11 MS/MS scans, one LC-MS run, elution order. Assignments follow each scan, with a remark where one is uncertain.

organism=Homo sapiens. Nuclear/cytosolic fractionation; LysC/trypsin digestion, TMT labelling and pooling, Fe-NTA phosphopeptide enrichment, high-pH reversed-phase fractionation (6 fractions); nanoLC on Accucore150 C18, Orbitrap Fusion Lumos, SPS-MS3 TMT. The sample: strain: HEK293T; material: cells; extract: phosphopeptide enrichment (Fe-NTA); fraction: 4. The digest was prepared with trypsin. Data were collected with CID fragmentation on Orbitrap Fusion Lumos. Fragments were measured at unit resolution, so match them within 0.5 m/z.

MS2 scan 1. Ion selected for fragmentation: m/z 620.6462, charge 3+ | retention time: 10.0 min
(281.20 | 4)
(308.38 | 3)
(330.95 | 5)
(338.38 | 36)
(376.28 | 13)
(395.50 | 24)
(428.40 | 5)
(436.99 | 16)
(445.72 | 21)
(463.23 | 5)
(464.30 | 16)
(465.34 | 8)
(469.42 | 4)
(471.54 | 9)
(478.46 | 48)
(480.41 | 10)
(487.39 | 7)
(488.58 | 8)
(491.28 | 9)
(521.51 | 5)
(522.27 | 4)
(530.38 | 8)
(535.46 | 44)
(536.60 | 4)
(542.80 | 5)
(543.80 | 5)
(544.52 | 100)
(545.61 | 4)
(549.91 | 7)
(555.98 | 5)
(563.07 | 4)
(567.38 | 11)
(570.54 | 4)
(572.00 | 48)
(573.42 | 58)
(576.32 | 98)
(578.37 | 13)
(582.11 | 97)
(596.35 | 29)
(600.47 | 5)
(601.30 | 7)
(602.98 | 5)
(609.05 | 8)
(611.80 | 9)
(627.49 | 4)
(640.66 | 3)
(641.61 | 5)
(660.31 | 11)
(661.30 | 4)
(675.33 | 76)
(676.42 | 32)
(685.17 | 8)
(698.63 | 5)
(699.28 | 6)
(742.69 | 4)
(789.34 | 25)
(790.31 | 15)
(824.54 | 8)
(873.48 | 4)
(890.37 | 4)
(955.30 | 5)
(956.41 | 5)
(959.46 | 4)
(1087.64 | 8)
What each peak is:
376.28  y1 +K(tmt)
491.28  y2 +D
578.37  y3 +S
675.33  y4 +P
338.38  y4++
464.30  b2 +(tmt)-PH
660.31  b4 +PV
789.34  b5 +E
395.50  b5++
890.37  b6 +T
445.72  b6++
685.17  b10++
487.39  y7-H3PO4++
959.46  b7-H3PO4
480.41  b7-H3PO4++
1087.64  b8-H3PO4
544.52  b8-H3PO4++
436.99  y6-H3PO4++ or b6-H2O++
661.30  b4 isotope
676.42  y4 isotope
790.31  b5 isotope
Proposed peptide: (tmt)-PHPVETS(ph)QPSDK(tmt)
ID confidence: medium, 75%
Lower-ranked matches: (tmt)-PHPVET(ph)SQPSDK(tmt) [very low, 20%]

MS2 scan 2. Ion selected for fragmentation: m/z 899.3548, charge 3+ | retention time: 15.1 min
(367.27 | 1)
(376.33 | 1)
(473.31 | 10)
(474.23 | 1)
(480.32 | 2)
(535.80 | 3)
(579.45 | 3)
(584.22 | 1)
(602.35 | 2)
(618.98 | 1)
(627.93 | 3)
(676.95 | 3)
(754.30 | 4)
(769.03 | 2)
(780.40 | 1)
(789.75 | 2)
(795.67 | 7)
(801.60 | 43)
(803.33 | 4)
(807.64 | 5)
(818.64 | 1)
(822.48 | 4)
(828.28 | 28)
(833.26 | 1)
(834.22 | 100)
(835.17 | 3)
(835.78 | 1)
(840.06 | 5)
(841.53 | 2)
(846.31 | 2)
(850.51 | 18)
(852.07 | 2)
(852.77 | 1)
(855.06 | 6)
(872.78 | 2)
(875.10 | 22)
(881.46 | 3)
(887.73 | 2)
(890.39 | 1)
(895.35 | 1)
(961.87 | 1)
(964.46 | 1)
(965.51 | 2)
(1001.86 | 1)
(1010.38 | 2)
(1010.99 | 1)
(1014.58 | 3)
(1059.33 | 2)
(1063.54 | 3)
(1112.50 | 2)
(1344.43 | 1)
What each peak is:
473.31  y2 +PK(tmt)
535.80  y7++
676.95  y9++ +S(ph)D
579.45  b3 +(tmt)-HIV
627.93  y9-H3PO4++
1010.38  y15-H3PO4++
822.48  b12-H3PO4++
1063.54  b16-H3PO4++
474.23  y2 isotope
Proposed peptide: (tmt)-HIVSNDS(ph)S(ph)DS(ph)DDESHEPK(tmt)
ID confidence: medium, 80%
Lower-ranked matches: (tmt)-HIVSNDS(ph)S(ph)DSDDES(ph)HEPK(tmt) [very low, 5%]

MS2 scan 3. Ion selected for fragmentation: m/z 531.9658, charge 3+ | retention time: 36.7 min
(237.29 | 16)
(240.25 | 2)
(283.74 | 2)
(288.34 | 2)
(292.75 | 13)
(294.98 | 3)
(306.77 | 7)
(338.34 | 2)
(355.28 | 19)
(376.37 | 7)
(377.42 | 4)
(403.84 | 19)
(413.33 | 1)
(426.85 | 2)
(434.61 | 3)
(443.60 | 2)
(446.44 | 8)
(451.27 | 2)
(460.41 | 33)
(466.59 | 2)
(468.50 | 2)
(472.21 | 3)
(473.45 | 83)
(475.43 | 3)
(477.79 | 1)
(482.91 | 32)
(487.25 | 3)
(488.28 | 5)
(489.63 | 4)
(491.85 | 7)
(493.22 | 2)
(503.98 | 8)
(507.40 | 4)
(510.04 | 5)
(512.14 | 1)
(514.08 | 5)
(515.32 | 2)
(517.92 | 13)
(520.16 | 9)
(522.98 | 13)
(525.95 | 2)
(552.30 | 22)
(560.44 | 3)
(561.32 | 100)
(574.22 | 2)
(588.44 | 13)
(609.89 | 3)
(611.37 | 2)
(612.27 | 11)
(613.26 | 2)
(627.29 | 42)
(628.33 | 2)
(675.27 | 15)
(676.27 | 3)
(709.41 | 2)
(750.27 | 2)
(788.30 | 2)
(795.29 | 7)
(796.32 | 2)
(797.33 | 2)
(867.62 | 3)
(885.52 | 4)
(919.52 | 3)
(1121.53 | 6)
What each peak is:
376.37  y1 +K(tmt)
473.45  y2 +P
237.29  y2++
588.44  y3 +D
675.27  y4 +S
338.34  y4++
885.52  y6 +PL
443.60  y6++
491.85  y7++ +P
446.44  b2 +(tmt)-SE
612.27  b4 +S(-h2o)P
709.41  b5 +P
355.28  b5++
403.84  b6++ +P
919.52  b7 +L
460.41  b7++
503.98  b8++ +S
1121.53  b9 +D
561.32  b9++
609.89  b10++ +P
867.62  y6-H2O
482.91  y7-H2O++
552.30  b9-H2O++
487.25  a3
613.26  b4 isotope
676.27  y4 isotope
Proposed peptide: (tmt)-SES(-h2o)PPPLSDPK(tmt)
ID confidence: medium, 70%
Lower-ranked matches: (tmt)-S(-h2o)ESPPPLSDPK(tmt) [very low, 15%]

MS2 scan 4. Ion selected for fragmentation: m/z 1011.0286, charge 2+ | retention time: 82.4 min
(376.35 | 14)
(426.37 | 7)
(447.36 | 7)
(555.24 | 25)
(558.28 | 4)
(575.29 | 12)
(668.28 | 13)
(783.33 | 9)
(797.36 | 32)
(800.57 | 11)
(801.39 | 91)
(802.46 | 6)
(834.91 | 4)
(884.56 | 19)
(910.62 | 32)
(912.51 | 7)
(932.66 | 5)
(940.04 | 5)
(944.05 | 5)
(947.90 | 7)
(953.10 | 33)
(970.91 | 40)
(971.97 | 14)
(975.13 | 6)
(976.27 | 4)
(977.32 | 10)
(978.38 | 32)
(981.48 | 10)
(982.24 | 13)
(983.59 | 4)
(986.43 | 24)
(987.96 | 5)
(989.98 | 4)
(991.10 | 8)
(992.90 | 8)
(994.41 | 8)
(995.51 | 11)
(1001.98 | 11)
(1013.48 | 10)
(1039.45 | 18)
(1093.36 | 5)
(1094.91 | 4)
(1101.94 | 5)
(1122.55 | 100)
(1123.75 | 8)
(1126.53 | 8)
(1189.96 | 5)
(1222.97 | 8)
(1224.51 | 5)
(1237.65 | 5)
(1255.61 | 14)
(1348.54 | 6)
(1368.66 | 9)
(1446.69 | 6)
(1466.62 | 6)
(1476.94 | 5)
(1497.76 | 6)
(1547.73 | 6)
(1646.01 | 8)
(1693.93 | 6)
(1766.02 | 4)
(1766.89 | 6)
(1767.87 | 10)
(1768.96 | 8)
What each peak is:
376.35  y1 +K(tmt)
447.36  y2 +A
575.29  y3 +Q
801.39  y5 +PE
982.24  y6 +T(ph)
1224.51  y8 +IE
1466.62  y10 +IE
426.37  b2 +(tmt)-PV
555.24  b3 +E
668.28  b4 +I
797.36  b5 +E
910.62  b6 +I
1039.45  b7 +E
1446.69  b10 +T(ph)PE
558.28  y3-NH3
783.33  y5-H2O
884.56  y6-H3PO4
1013.48  y7-H3PO4
1093.36  y7-H2O
1126.53  y8-H3PO4
1255.61  y9-H3PO4
1368.66  y10-H3PO4
1497.76  y11-H3PO4
1122.55  b8-H3PO4
1348.54  b10-H3PO4
1476.94  b11-H3PO4
1547.73  b12-H3PO4
1001.98  p-H2O++
802.46  y5 isotope
Proposed peptide: (tmt)-PVEIEIET(ph)PEQAK(tmt)
ID confidence: high, 99%

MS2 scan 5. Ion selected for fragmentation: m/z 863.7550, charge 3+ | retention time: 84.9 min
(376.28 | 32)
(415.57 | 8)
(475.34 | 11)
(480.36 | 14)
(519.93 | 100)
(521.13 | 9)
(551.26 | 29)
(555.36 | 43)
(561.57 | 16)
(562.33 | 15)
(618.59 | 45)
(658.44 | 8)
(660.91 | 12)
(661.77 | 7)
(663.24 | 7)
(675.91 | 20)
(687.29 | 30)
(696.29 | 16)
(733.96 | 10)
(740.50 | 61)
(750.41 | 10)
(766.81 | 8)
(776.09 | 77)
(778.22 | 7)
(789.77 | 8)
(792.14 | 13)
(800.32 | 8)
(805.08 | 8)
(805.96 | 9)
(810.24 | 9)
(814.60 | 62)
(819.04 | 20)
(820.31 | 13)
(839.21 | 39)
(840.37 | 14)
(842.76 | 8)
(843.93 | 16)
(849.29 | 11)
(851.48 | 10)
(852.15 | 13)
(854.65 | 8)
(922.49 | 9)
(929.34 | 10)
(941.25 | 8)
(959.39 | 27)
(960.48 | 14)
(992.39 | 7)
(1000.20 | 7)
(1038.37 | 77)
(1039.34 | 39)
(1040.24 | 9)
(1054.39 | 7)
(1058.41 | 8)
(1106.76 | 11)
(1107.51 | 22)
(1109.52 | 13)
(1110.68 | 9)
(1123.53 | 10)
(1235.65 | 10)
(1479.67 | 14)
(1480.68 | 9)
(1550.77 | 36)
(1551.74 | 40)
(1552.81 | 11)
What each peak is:
376.28  y1 +K(tmt)
475.34  y2 +V
687.29  y4 +PD
1038.37  y7 +PSS(ph)
519.93  y7++
1109.52  y8 +A
555.36  y8++
733.96  y11++ +LDE
922.49  y14++ +DVY
551.26  b3 +(tmt)-YSA
959.39  b7
1235.65  b9 +YL
618.59  b9++
675.91  b10++ +D
1479.67  b11 +E
740.50  b11++
1550.77  b12 +A
776.09  b12++
1000.20  b16++
1058.41  b18-H3PO4++
480.36  b2 or b7++
766.81  b12-H2O++ or y12-H3PO4++
960.48  b7 isotope
1039.34  y7 isotope
1110.68  y8 isotope
1480.68  b11 isotope
1551.74  b12 isotope
Proposed peptide: (tmt)-YSAPPDVYLDEAPSS(ph)PDVK(tmt) via the M+1 peak
ID confidence: fairly high, 90%
Lower-ranked matches: (tmt)-YSAPPDVYLDEAPS(ph)SPDVK(tmt) via the M+1 peak [very low, 5%]

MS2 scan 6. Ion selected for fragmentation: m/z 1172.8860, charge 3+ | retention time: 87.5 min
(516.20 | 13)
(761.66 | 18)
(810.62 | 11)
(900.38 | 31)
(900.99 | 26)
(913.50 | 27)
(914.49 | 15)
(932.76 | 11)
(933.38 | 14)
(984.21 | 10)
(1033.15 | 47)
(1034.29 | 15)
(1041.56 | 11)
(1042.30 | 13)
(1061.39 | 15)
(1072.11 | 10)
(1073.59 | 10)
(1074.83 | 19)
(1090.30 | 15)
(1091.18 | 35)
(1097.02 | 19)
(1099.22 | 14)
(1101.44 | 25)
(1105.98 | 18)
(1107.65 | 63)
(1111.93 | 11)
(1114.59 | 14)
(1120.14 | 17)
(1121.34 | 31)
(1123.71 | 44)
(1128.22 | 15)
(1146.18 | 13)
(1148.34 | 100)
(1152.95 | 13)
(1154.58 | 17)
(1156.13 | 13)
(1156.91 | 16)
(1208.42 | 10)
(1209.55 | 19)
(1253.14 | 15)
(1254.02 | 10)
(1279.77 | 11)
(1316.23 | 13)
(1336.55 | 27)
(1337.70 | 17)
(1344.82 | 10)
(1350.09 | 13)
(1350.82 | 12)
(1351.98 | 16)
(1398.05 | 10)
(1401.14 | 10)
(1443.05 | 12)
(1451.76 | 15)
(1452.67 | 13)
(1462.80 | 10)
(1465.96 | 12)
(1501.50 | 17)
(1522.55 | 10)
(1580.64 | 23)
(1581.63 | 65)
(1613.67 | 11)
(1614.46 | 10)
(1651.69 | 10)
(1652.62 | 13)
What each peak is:
516.20  y4
1061.39  y9
1208.42  y10 +F
1279.77  y11 +A
1580.64  y14 +EDG
1651.69  y15 +A
1253.14  y23++
761.66  b10++
1033.15  b15++
1154.58  b18++ +DGA
1401.14  b22++
1613.67  b26++
913.50  b5-H3PO4
984.21  b15-H3PO4++
1041.56  b16-H3PO4++
1351.98  b22-H3PO4++
1336.55  y12 or y24++
1451.76  y13 or b24-H3PO4++
914.49  b5-H3PO4 isotope
Proposed peptide: (tmt)-IK(tmt)GSS(ph)PGIQDTLEAEDGAFETDEAPEDR via the M+1 peak
ID confidence: medium, 65%
Lower-ranked matches: (tmt)-IK(tmt)GS(ph)SPGIQDTLEAEDGAFETDEAPEDR via the M+1 peak [very low, 15%]

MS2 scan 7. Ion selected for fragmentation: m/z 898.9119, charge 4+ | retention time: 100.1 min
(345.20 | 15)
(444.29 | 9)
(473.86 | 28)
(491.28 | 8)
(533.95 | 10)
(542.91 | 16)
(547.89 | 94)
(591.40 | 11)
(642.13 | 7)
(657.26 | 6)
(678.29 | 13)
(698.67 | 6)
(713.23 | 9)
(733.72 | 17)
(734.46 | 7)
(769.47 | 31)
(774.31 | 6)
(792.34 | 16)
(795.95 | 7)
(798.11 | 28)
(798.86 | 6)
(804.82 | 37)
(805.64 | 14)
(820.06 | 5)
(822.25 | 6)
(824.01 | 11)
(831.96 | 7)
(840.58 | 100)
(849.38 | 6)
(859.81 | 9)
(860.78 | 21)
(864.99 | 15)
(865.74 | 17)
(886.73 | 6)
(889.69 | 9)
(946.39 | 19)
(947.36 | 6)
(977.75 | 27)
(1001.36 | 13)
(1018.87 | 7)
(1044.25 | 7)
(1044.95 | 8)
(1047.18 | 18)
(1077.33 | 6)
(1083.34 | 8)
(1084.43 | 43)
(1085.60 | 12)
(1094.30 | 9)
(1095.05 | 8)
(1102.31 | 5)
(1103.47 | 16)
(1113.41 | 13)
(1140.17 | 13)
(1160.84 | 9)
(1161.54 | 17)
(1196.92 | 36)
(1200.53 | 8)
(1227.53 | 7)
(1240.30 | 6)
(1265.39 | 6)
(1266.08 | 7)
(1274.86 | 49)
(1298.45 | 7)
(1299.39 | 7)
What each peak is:
345.20  y3 +GLR
444.29  y4 +V
591.40  y5 +F
678.29  y6 +S
792.34  y7 +N
849.38  y8 +G
946.39  y9 +P
473.86  y9++
1113.41  y10 +S(ph)
1200.53  y11 +S
491.28  b6++
1094.30  b7 +I
547.89  b7++
733.72  b10++ +PFQ
769.47  b11++ +A
804.82  b12++ +A
840.58  b13++ +A
1047.18  b18++
1103.47  b19++ +L
1160.84  b20++ +D
1196.92  b21++ +A
774.31  y7-H2O
657.26  b4-H3PO4
1077.33  b7-NH3
820.06  b14-H3PO4++
1274.86  b23-H3PO4++
947.36  y9 isotope
Proposed peptide: (tmt)-RSDS(ph)PEIPFQAAAGPSDGLDASS(ph)PGNSFVGLR via the M+1 peak
ID confidence: medium, 80%
Lower-ranked matches: (tmt)-RS(ph)DSPEIPFQAAAGPSDGLDASS(ph)PGNSFVGLR via the M+1 peak [very low, 15%]

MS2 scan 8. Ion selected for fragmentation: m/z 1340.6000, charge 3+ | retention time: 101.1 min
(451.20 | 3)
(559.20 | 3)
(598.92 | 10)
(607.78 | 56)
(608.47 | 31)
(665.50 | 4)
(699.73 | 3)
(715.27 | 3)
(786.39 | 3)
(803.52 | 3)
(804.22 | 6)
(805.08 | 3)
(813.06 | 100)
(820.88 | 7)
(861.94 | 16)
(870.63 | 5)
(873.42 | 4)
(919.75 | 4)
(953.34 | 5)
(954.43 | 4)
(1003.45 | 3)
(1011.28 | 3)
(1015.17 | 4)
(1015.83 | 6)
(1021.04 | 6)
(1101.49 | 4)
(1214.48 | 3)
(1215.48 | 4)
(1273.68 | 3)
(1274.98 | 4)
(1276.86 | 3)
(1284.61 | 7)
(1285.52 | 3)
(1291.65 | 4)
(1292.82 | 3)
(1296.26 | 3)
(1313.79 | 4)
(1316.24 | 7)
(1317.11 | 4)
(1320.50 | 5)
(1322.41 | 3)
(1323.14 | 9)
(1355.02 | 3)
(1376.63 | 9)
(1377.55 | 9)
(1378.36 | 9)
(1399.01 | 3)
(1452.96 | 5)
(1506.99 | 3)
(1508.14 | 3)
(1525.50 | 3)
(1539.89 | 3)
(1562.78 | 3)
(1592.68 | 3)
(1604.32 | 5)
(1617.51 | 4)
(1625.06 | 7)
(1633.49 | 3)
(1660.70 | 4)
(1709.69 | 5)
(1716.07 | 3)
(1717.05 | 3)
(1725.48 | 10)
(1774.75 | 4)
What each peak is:
786.39  y7
1214.48  y11
607.78  y11++
665.50  y12++ +D
861.94  y15++ +PES(ph)
715.27  b4
873.42  b6 +GT
598.92  y11-H2O++
813.06  y15-H3PO4++
1101.49  y20-H3PO4++
1273.68  y24-H3PO4++
1378.36  y25-H2O++
Proposed peptide: (tmt)-QDLEGTPYLESGISLFSDDPES(ph)DPSEDRAPESAR via the M+1 peak
ID confidence: fairly high, 90%

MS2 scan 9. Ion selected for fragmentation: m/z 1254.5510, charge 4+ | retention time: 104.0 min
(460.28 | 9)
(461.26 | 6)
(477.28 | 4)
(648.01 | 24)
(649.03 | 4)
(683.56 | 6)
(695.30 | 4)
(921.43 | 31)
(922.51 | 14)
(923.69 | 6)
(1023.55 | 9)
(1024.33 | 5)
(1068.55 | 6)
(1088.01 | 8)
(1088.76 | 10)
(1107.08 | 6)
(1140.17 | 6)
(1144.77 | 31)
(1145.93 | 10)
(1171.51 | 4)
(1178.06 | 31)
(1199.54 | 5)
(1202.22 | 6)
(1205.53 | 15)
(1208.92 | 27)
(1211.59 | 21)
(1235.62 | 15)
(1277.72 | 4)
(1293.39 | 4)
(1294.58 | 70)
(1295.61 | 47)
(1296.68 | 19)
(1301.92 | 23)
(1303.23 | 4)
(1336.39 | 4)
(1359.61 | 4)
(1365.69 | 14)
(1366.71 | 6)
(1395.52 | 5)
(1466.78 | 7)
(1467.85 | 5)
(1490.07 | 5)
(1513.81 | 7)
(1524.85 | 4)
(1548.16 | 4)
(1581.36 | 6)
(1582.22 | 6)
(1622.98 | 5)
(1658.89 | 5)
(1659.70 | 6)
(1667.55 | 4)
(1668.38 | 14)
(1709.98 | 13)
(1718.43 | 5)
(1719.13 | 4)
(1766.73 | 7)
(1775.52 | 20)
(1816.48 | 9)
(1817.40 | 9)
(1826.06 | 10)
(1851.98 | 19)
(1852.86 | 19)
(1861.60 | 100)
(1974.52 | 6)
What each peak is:
477.28  y2 +TK(tmt)
695.30  y4 +FA
921.43  y6 +PE
1068.55  y7 +F
1294.58  y9 +PE
648.01  y9++
1365.69  y10 +A
1466.78  y11 +T
1023.55  b16++
1088.01  b17++ +E
1144.77  b18++ +I
1208.92  b19++ +Q
1301.92  b20++ +W
1667.55  b27++
1851.98  b31-H2O++
460.28  b2 or y2-NH3
1816.48  b30-H2O++ or b30-NH3++
922.51  y6 isotope
1295.61  y9 isotope
1366.71  y10 isotope
1467.85  y11 isotope
Proposed peptide: (tmt)-DDPPTHSQPDS(ph)DDEAEEIQWSDDENTATLTAPEFPEFATK(tmt) via the M+1 peak
ID confidence: very low, 25%
Lower-ranked matches: (tmt)-DDPPTHSQPDS(ph)DDEAEEIQ(deam)WSDDENTATLTAPEFPEFATK(tmt) [very low, 25%]; (tmt)-DDPPTHSQPDS(ph)DDEAEEIQWSDDEN(deam)TATLTAPEFPEFATK(tmt) [very low, 15%]; (tmt)-DDPPTHSQ(deam)PDS(ph)DDEAEEIQWSDDENTATLTAPEFPEFATK(tmt) [very low, 15%]

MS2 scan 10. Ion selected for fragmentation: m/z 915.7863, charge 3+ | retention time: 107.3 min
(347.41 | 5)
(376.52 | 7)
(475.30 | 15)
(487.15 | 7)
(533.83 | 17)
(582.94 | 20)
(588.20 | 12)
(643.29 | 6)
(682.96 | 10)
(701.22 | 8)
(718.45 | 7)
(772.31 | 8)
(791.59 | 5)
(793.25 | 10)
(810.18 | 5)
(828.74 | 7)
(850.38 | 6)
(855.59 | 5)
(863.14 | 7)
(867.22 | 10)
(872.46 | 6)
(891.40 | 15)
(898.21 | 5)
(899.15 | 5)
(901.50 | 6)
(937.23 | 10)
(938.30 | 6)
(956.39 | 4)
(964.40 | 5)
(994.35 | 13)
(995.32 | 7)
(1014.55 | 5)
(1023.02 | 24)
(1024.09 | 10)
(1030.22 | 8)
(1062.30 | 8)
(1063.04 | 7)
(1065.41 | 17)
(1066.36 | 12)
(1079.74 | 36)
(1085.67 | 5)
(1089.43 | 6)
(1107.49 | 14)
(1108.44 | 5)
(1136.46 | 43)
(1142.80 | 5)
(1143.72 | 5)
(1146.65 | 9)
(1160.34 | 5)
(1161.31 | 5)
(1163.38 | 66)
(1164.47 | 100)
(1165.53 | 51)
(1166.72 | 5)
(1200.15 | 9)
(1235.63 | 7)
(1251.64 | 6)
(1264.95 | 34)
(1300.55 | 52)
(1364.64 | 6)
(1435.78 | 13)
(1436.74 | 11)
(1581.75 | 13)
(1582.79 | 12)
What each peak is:
475.30  y4
588.20  y5 +L
701.22  y6 +L
772.31  y7 +A
901.50  y8 +E
1089.43  y10 +ST
1581.75  y16
487.15  b3 +(tmt)-EGA
937.23  b7
1065.41  b8 +Q
1164.47  b9 +V
793.25  b14++
872.46  b16++ +AS
1023.02  b19++ +TEA
1079.74  b20++ +L
1136.46  b21++ +L
1200.15  b22++ +Q
1264.95  b23++ +E
643.29  b5-H3PO4
1251.64  b24-H3PO4++
1300.55  b24++ or b11-H2O
938.30  b7 isotope
1066.36  b8 isotope
1165.53  b9 isotope
1582.79  y16 isotope
Proposed peptide: (tmt)-EGASS(ph)PVQVPGPVAASTEALLQEAQ
ID confidence: medium, 70%
Lower-ranked matches: (tmt)-EGAS(ph)SPVQVPGPVAASTEALLQEAQ [very low, 25%]

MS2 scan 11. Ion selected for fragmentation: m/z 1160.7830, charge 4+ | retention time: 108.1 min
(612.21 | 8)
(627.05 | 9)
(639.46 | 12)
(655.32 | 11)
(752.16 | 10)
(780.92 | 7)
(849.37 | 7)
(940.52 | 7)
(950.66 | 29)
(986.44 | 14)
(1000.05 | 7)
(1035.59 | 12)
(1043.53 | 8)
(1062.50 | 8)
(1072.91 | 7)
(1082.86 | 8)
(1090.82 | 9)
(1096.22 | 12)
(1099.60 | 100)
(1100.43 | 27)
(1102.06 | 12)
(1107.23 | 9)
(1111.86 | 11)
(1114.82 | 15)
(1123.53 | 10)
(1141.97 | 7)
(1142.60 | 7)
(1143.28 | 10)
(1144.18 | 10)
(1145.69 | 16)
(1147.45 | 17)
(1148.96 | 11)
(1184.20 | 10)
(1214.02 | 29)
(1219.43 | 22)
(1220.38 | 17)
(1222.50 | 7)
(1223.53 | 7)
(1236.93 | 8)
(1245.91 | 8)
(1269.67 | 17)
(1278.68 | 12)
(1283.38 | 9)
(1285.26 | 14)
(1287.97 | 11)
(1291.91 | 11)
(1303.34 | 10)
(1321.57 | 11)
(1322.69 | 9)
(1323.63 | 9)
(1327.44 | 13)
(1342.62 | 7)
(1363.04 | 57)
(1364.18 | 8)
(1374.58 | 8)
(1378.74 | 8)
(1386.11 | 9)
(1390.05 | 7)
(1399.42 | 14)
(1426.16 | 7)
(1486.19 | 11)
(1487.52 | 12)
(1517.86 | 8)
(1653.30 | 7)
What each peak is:
752.16  y6
1102.06  y19++
1000.05  b14++
1035.59  b15++ +A
1099.60  b16++ +Q
1219.43  b19++ +PAA
1269.67  b20++ +T
1327.44  b21++ +D
1363.04  b22++ +A
1123.53  y9-H2O
1236.93  y23-H3PO4++
1278.68  b8-H2O
1321.57  y11-H3PO4 or y24++
Proposed peptide: (tmt)-K(tmt)EPDAEPAEGEEEEAQPAATDAPNGDLT(ph)PEM(ox)ILSMMDR via the M+1 peak
ID confidence: very low, 15%
Lower-ranked matches: (tmt)-K(tmt)EPDAEPAEGEEEEAQPAATDAPN(deam)GDLT(ph)PEM(ox)ILSMMDR [very low, 15%]; (tmt)-GYFDEDSMDEFIASDSDETSMSLSSDDYT(ph)K(tmt)K(tmt)K(tmt) [very low, 10%]; (tmt)-K(tmt)EPDAEPAEGEEEEAQPAATDAPNGDLTPEM(ox)ILS(ph)MMDR via the M+1 peak [very low, 5%]